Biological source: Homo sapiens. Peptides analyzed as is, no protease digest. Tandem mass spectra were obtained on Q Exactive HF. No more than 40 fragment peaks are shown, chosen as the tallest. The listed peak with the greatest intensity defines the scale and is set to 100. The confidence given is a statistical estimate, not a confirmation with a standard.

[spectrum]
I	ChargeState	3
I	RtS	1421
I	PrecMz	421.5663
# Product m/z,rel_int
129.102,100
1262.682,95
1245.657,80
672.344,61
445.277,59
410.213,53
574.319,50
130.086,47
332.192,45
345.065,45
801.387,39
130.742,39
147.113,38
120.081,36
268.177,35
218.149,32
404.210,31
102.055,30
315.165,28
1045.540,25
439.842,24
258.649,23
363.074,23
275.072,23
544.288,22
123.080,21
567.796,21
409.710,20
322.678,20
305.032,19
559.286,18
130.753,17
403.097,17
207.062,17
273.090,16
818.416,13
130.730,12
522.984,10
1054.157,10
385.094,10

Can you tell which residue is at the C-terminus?
Lysine, i.e. K.

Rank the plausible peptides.
KRFEQEINAK - high

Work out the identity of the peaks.
147.113 y1
218.149 y2
332.192 y3
445.277 y4
574.319 y5
567.796 y9^2
818.416 b6
409.710 b6^2
1045.540 b8
129.102 y1-H2O
130.086 y1-NH3
315.165 y3-NH3
559.286 y9-NH3^2
268.177 b2-NH3
544.288 b4-NH3
672.344 b5-NH3
801.387 b6-NH3
1262.682 prec
102.055 imm. E
120.081 imm. F

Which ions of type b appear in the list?
b6 and b8.

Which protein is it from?
Serine/threonine-protein kinase 10 (STK10, O94804), residues 596 to 605.